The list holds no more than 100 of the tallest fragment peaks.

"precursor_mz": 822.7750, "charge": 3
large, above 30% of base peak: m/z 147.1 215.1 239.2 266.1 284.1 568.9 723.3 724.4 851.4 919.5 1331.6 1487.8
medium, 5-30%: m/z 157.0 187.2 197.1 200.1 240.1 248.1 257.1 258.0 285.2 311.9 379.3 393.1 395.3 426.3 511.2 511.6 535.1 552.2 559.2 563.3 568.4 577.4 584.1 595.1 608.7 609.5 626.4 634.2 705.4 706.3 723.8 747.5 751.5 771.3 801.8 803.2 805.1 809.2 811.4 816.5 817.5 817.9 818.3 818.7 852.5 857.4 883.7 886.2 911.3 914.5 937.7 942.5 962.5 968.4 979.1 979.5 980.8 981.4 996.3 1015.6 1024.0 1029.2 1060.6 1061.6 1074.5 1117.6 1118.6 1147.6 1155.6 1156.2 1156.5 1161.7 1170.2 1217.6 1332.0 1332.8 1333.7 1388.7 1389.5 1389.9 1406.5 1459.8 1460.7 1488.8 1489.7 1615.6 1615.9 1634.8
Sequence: GVTYLLRQEGVDGVQKPDVQHK
Confidence in the match: very strong
Other possibilities: none
Chemical formula: C108H176N32O34
Calculated mass: 2465.3027 Da
Precursor error: +0.2 ppm
Bond coverage: 14 of 21
From protein: Alpha-1B-glycoprotein (A1bg, Q19LI2)
Precursor neutral mass: 2465.303 Da
Marked peaks: 147.1: y1, 157.0: b2, 258.0: b3, 266.1: y2-H2O, 284.1: y2, 426.3: y7(2+), 511.2: y4, 559.2: b10(2+), 568.4: y10(2+), 626.4: y5, 705.4: y6-H2O, 723.3: y6, 851.4: y7, 852.5: y7 M+1, 914.5: b8-NH3, 962.5: y8-NH3, 979.5: y8, 1024.0: y18(2+), 1060.6: b9, 1061.6: b9 M+1, 1117.6: b10 or y10-H2O, 1155.6: y20(2+), 1331.6: b12, 1388.7: b13, 1487.8: b14, 1488.8: b14 M+1, 1615.9: b15

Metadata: Source organism: Mus musculus. The protease used was trypsin. Fragment masses are of low resolution, good to about 0.5 m/z.